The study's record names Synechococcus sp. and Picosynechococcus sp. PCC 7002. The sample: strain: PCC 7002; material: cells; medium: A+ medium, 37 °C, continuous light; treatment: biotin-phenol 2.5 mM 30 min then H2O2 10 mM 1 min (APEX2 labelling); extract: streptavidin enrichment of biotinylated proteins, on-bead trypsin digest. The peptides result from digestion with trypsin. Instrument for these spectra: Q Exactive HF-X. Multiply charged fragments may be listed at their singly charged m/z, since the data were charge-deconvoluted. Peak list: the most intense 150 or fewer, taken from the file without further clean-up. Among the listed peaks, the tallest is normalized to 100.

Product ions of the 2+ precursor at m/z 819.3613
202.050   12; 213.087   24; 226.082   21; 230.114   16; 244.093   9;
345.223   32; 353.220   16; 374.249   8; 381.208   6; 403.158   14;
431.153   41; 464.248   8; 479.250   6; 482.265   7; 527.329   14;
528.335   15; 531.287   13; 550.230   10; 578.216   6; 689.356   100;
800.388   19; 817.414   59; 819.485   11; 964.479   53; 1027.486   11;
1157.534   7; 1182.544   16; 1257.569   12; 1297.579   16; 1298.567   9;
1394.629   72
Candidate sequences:
  ENPDW(diox)FQGTADAVR [90%]
Mods: dioxidation on W5; Elemental formula: C70H100N20O26; Neutral mass: 1636.708 Da
Assignments: 213.087: internal PD; 226.082: b2-H2O; 230.114: internal GTA; 244.093: b2; 345.223: y3; 431.153: internal PDW(diox); 531.287: y5; 689.356: y7; 800.388: y8-NH3; 817.414: y8; 964.479: y9; 1182.544: y10; 1297.579: y11; 1394.629: y12